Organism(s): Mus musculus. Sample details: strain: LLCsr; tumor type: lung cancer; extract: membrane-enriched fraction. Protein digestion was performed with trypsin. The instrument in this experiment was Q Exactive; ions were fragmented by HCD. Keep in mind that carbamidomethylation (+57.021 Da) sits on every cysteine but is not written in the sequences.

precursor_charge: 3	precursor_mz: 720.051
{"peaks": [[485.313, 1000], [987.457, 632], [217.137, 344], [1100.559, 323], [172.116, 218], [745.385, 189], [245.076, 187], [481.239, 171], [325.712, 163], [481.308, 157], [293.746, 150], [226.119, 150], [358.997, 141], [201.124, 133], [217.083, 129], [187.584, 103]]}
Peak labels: 485.313 is y_4+, 987.457 is y_8+, 1100.559 is y_9+ +L, 745.385 is b_8+, 217.137 is a_2+, 201.124 is internal-IS, 217.083 is internal-DE-CO, 226.119 is internal-PQ, 245.076 is internal-DE
Candidate: MITSAAGIISLLDEEEPQLK
How sure: 0.60
Alternatives: none of these 0.40